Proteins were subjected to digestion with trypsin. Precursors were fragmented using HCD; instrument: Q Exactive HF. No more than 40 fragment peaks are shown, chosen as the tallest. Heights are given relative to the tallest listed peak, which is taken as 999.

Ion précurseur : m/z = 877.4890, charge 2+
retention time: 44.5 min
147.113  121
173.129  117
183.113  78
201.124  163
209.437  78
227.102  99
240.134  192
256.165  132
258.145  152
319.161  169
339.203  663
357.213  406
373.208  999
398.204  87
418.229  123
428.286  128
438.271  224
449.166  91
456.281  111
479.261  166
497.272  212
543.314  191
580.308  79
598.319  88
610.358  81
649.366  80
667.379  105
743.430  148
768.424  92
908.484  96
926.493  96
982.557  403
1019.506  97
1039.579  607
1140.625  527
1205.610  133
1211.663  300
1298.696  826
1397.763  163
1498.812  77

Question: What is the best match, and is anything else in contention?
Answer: VGVTVSATGPAASLGIPEK
Assignment confidence: 99%

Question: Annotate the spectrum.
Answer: 147.113 y1, 373.208 y3, 743.430 y7, 982.557 y10, 1039.579 y11, 1140.625 y12, 1298.696 y14, 1397.763 y15, 1498.812 y16, 256.165 b3, 357.213 b4, 456.281 b5, 543.314 b6, 1211.663 b14, 258.145 y2-H2O, 339.203 b4-H2O, 438.271 b5-H2O, 428.286 a5, 173.129 VT-CO internal, 183.113 VT-H2O internal, 201.124 VT internal, 227.102 PE internal, 240.134 PAA internal, 497.272 PAASLG internal

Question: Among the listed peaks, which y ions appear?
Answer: y1, y3, y7, y10, y11, y12, y14, y15 and y16.

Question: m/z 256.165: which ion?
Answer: m/z 256.165 is labelled b3, which refers to the first 3 residues (VGV), charge 1+.